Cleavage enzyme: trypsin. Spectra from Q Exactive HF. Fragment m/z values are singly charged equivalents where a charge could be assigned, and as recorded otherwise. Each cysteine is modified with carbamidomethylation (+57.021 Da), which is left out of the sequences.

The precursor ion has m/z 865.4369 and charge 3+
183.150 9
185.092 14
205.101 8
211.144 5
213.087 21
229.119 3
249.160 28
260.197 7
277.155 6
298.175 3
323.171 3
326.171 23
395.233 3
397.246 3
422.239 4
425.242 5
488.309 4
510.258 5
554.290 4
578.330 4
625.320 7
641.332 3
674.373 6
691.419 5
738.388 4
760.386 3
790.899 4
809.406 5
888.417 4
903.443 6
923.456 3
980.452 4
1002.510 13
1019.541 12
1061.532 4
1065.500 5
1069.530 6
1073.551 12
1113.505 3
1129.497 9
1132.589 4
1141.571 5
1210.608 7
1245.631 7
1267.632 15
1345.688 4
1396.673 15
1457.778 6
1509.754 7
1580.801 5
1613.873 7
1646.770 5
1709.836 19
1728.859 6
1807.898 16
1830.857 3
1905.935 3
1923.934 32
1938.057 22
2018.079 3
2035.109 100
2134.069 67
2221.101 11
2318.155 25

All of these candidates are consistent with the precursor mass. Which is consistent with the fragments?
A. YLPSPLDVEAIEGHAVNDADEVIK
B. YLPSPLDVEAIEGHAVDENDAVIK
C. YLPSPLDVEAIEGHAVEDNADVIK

A; YLPSPLDVEAIEGHAVNDADEVIK.

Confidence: firm, 99%
Marked peaks: 183.150 -> int(LP-CO) | 185.092 -> int(PS) | 211.144 -> int(LP) | 229.119 -> int(LD) | 249.160 -> a2 | 260.197 -> y2 | 277.155 -> b2 | 298.175 -> int(LPS) | 326.171 -> int(PLD) | 395.233 -> int(LPSP) | 425.242 -> int(PLDV) | 488.309 -> y4 | 510.258 -> int(PSPLD) | 625.320 -> y12-H2O²⁺ | 674.373 -> y6 | 790.899 -> y15²⁺ | 903.443 -> y8 | 1002.510 -> y9 | 1073.551 -> y10 | 1210.608 -> y11 | 1267.632 -> y12 | 1396.673 -> y13 | 1509.754 -> y14 | 1580.801 -> y15 | 1709.836 -> y16 | 1905.935 -> y18-H2O | 1923.934 -> y18 | 2134.069 -> y20 | 2221.101 -> y21 | 2318.155 -> y22